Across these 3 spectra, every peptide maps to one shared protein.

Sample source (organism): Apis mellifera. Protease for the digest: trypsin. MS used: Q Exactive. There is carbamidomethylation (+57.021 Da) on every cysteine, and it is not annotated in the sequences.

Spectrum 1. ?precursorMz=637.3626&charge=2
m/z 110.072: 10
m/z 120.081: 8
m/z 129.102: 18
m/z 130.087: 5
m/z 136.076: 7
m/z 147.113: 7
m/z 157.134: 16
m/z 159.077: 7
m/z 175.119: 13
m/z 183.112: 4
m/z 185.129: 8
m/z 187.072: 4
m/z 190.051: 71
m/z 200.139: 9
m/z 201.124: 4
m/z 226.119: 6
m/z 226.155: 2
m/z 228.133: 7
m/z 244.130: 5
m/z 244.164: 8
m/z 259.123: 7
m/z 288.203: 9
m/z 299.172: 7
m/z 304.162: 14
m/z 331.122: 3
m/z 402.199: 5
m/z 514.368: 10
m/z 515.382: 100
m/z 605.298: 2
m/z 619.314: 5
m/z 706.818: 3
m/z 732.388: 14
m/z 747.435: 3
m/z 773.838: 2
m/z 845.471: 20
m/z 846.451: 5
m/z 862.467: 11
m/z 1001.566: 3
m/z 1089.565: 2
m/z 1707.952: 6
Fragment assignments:
y1	147.11
y2	244.16
y6	747.44
y7	862.47
b2	185.13
b3	299.17
y1-H2O	129.10
y1-NH3	130.09
y2-H2O	226.16
a2	157.13
imm(F)	120.08
Best hit: ALNIDIDKFPK
Confidence: near certain, 99%

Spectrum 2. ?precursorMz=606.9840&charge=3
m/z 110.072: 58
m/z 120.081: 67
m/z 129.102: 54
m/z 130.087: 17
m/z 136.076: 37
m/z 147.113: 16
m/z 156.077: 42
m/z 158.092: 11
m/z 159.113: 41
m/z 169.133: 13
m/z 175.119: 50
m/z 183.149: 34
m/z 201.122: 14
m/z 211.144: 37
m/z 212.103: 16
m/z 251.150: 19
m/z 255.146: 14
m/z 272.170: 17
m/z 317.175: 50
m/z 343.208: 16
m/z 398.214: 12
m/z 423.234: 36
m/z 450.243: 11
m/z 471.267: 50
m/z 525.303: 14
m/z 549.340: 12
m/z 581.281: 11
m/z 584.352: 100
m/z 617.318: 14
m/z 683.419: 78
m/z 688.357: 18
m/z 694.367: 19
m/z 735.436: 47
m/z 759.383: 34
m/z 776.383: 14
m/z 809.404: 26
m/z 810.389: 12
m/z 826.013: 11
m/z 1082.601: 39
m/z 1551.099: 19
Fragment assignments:
y1	175.12
y2	272.17
y3	343.21
y4	471.27
y5	584.35
y6	683.42
b6	776.38
y1-NH3	158.09
y2-NH3	255.15
imm(F)	120.08
Best hit: LNQCFLMTQVIQAPR
Confidence: near certain, 99%

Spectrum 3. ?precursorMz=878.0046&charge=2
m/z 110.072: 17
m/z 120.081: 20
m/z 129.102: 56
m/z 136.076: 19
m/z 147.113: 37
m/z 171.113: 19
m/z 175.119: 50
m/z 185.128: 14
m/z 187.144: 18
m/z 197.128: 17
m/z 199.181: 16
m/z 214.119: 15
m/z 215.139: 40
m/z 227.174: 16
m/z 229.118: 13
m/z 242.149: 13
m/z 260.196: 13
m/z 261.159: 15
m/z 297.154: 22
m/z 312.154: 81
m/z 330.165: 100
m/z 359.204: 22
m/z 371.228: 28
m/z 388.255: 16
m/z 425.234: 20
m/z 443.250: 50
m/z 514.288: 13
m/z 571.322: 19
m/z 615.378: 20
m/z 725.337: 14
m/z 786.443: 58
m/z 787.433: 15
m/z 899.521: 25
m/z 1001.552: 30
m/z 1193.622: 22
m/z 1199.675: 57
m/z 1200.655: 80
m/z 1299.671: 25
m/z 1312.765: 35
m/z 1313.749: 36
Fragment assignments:
y1	147.11
y2	260.20
y3	388.26
y5	615.38
y7	786.44
y8	899.52
y11	1199.68
y12	1312.77
b2	229.12
b3	330.17
b4	443.25
y1-H2O	129.10
y3-NH3	371.23
b3-H2O	312.15
b4-H2O	425.23
int. LG	171.11
int. LA	185.13
int. TL-CO	187.14
int. TL-H2O	197.13
int. LL-CO	199.18
int. TL	215.14
int. LL	227.17
int. IQ	242.15
Best hit: LDTLLAQTLGNNIQIK
Confidence: near certain, 99%

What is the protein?
Uncharacterized protein LOC725439 (LOC725439, A0A7M7IGK5).

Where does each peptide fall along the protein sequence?
LDTLLAQTLGNNIQIK (13-28), ALNIDIDKFPK (328-338), LNQCFLMTQVIQAPR (353-367).

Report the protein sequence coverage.
Of the 417 residues in the protein, the peptides cover 42, or 10%.